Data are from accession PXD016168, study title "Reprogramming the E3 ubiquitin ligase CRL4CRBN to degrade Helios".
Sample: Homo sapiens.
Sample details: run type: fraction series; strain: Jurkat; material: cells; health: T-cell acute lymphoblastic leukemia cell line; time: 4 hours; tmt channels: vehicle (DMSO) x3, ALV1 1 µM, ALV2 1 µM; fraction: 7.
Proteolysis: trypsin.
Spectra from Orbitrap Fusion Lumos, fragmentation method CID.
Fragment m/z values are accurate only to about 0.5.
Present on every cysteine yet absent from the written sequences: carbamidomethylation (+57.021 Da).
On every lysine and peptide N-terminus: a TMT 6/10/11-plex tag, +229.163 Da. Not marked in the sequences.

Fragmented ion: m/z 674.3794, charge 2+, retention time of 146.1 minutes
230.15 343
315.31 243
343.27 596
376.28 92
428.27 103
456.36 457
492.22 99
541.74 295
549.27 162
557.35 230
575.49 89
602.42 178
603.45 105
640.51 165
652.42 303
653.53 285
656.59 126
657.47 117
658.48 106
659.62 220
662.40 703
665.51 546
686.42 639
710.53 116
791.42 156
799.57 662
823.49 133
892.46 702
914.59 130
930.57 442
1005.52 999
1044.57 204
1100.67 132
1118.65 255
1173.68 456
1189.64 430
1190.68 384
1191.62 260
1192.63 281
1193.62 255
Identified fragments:
549.27  y4
662.40  y5 +L
791.42  y6 +E
892.46  y7 +T
1005.52  y8 +I
343.27  b1 +L
456.36  b2 +I
557.35  b3 +T
686.42  b4 +E
799.57  b5 +L
930.57  b6 +M
1044.57  b7 +N
1173.68  b8 +E
315.31  a1
428.27  a2
665.51  p-H2O++
First choice: LITELMNER (prob. 0.98)
Modified residues: only the fixed ones | Molecular formula: C55[13C]4H103N14[15N]O18S | Theoretical neutral mass: 1346.7431 Da | Precursor mass error: +0.9 ppm | Intensity explained: 60% | Source protein: DNA endonuclease RBBP8 (RBBP8, Q99708) | Order taken from the database: none